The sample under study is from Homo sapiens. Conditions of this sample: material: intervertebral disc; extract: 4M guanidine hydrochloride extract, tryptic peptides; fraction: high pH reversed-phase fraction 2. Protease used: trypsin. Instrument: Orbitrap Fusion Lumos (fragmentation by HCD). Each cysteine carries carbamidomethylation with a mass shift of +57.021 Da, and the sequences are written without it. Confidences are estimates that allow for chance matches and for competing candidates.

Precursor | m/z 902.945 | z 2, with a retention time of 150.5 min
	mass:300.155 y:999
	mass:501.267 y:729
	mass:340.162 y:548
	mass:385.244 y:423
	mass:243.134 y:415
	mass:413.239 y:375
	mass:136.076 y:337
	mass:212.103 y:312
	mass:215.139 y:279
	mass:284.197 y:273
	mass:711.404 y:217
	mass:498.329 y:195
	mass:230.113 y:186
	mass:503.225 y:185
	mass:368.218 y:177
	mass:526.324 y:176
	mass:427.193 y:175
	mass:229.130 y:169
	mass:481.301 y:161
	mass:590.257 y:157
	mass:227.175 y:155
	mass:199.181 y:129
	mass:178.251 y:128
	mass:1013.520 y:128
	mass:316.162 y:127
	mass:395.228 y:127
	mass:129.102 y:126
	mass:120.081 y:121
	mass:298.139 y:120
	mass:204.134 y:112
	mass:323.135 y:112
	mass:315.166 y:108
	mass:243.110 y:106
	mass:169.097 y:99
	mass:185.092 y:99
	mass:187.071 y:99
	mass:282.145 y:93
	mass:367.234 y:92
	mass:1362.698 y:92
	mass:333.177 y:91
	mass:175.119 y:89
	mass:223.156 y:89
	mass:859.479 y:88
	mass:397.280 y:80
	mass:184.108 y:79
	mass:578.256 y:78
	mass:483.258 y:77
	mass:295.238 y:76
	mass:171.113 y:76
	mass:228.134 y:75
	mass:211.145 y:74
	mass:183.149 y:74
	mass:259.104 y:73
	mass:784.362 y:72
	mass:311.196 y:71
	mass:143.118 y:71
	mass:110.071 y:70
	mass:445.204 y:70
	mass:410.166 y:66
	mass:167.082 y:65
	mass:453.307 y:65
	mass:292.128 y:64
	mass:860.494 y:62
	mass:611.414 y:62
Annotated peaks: 204.134 -> y(2), 333.177 -> y(3), 501.267 -> y(5), 711.404 -> y(7), 259.104 -> b(3), 445.204 -> b(5), 784.362 -> b(8), 129.102 -> y(1)-H2O, 315.166 -> y(3)-H2O, 483.258 -> y(5)-H2O, 340.162 -> b(4)-H2O, 427.193 -> b(5)-H2O, 298.139 -> internal-PAE, 503.225 -> internal-PNQY, 120.081 -> immonium F, 136.076 -> immonium Y
Candidate sequences: {"GSNVSPNQYFPLPAEGK": "good"}
Chemical formula: C81H121N21O26 | Theoretical neutral mass: 1803.8792 Da | Bonds covered: 7 of 16 | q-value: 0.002 | Source protein: Target of Nesh-SH3 (ABI3BP, Q7Z7G0) | Position in protein: 64-80 | Organism: Homo sapiens | Observed mass: 1803.875 Da | Specificity: one end was not made by the enzyme | Stretches of unproven order: G1-N3, V4-S5, P6-Q8, Y9-F10, P11-L12, P13-A14, G16-K17